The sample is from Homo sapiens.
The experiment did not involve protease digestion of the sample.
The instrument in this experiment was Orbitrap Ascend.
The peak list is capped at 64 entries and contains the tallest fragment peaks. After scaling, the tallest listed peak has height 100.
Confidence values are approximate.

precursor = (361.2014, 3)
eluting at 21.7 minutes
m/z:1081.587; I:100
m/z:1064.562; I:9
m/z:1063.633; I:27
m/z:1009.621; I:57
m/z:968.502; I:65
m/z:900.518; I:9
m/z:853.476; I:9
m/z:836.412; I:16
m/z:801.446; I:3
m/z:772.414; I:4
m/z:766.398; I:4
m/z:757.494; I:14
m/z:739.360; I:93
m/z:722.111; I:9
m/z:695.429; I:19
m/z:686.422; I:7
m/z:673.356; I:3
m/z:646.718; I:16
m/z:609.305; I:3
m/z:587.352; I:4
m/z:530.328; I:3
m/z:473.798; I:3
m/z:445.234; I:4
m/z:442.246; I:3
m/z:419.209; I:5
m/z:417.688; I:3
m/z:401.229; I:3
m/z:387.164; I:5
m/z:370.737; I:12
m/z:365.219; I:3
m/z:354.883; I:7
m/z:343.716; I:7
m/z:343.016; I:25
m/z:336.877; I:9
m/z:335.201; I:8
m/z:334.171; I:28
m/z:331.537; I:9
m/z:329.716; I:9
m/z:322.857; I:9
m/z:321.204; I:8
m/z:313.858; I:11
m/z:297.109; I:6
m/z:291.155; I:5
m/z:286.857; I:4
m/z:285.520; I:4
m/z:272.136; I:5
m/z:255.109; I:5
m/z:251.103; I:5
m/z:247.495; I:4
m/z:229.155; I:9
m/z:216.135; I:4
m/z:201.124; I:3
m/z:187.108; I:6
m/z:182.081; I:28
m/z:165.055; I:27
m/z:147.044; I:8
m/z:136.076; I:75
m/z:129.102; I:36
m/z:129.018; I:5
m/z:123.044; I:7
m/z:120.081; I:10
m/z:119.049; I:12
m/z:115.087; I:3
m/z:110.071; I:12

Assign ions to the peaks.
| m/z | ion |
|---|---|
| 182.081 | y1 +Y |
| 297.109 | y2 +D |
| 129.102 | b2++ +KK |
| 587.352 | b5 +SKD |
| 686.422 | b6 +V |
| 343.716 | b6++ |
| 900.518 | b8 +VD |
| 335.201 | b6-NH3++ |
| 442.246 | b8-NH3++ |
| 1081.587 | precursor |
| 136.076 | Y immonium |

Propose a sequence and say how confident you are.
KKSKDVVDY (confidence 99%)

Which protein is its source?
V-type proton ATPase subunit B, brain isoform (ATP6V1B2, P21281), residues 214 to 222.

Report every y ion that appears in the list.
y1 and y2.

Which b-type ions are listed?
b2, b5, b6 and b8.

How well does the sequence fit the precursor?
m/z (calc) = 361.2011; error = +0.8 ppm.